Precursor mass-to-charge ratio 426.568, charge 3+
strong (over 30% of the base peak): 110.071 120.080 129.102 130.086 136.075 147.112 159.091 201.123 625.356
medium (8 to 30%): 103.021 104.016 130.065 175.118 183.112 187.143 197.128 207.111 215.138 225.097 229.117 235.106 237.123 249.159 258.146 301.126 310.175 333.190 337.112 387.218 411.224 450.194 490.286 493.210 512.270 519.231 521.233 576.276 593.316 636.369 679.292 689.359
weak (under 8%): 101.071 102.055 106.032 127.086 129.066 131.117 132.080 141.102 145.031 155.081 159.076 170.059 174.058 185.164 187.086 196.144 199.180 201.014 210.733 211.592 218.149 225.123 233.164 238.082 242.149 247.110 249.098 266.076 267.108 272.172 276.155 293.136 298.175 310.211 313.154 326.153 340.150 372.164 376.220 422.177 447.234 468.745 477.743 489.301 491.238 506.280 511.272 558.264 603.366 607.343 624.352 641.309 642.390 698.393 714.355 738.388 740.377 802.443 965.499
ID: IQAYLLEHYK (confidence 0.99)
Mods: none
Molecular formula: C61H92N14O16
Theoretical neutral mass: 1276.6816 Da
Bonds covered: 8 of 9
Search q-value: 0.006
Order not fixed by the main ion series: I1-Q2
Explained peaks:
110.071	Imm-H
129.102	y(1)-H2O
147.112	y(1)
130.086	y(1)-NH3
136.075	Imm-Y
310.175	y(2)
689.359	y(5)
576.276	y(4)
802.443	y(6)
447.234	y(3)
101.071	Imm-Q
242.149	b(2)
102.055	Imm-E
965.499	y(7)
225.123	b(2)-NH3
558.264	y(4)-H2O

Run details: Digestion was done with trypsin. Measurements were performed with Q Exactive HF as the instrument.